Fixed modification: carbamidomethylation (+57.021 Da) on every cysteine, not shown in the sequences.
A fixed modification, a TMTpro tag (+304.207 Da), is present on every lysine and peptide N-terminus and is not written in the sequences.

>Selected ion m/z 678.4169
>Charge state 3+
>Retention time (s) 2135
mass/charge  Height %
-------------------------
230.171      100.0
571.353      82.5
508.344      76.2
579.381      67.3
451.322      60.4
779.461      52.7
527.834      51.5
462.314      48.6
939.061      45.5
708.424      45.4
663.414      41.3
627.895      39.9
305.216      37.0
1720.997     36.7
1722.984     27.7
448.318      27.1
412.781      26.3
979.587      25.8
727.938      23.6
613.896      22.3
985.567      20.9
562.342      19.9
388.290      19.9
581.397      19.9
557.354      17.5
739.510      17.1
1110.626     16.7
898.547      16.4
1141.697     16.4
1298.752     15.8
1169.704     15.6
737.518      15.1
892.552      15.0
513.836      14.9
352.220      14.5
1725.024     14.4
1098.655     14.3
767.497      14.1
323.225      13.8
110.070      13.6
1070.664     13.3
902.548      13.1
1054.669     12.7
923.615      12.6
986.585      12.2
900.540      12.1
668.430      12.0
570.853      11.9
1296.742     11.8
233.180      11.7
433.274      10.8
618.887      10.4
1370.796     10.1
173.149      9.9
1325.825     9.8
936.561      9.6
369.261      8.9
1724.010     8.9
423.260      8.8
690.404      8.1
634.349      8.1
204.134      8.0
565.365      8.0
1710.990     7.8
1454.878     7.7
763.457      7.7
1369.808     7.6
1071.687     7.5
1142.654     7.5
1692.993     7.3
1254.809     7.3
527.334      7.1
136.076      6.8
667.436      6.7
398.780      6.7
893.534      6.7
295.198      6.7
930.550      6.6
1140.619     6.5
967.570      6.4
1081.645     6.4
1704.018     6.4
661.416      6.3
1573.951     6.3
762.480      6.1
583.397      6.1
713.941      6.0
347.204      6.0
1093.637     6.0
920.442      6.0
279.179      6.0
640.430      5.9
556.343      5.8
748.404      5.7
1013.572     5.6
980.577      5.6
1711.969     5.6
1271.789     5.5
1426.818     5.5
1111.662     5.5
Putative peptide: KSVMSLAEAGK (0.99)
Elemental formula: C71[13C]21H160N16[15N]6O25S
Monoisotopic mass: 2032.2172 Da
Intensity explained: 49%
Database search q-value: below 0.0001
Source protein: Calretinin (Calb2, Q08331)
Residues: 245-255
Measured neutral mass: 2032.229 Da
Residues whose order the peaks leave open: none
Peak assignments:
305.22,whole tag
369.26,b1^2
412.78,b2^2
451.32,y1
462.31,b3^2
508.34,y2
527.83,b4^2
562.34,b5-18^2
571.35,b5^2
579.38,y3
618.89,b6-18^2
627.90,b6^2
663.41,b7^2
690.40,y4-18
708.42,y4
727.94,b8^2
737.52,b1
763.46,b9^2
779.46,y5
892.55,y6
923.62,b3
979.59,y7
1054.67,b4
1110.63,y8
1141.70,b5
1296.74,y10
1325.83,b7
1454.88,b8

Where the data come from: This one is from Mus musculus. Sample details: material: medial prefrontal cortex. Digestion enzyme: trypsin. The spectra were recorded on Orbitrap Fusion Lumos.